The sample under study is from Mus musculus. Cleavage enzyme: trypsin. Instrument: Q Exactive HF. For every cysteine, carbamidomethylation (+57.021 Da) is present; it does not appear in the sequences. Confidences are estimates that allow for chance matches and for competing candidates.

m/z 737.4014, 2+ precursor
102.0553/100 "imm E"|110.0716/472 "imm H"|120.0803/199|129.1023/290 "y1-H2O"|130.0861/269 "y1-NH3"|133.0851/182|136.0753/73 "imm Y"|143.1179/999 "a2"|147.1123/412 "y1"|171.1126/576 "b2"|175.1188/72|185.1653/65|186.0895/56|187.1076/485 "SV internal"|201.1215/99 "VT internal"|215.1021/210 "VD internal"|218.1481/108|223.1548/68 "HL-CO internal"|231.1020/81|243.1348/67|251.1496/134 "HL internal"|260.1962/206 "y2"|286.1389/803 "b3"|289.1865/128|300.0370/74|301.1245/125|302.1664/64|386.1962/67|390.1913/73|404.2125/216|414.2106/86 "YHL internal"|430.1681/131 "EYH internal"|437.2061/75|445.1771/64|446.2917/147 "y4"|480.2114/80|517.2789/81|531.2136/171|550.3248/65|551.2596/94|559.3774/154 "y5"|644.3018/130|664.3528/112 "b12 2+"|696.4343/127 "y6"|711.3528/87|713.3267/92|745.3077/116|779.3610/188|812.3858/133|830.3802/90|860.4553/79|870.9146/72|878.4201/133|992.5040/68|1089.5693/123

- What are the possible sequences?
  {"AVDVTEYHLSVIK": "99%"}

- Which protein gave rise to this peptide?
  Synaptotagmin-12 (Syt12, Q920N7), residues 2 to 14.

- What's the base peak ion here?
  That's a2 at m/z 143.1179, in other words the first 2 residues (AV), charge 1+, minus CO.

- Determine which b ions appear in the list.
  b2, b3 and b12.

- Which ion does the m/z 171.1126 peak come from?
  The ion b2 gives the peak at m/z 171.1126; it corresponds to the first 2 residues (AV), charge 1+.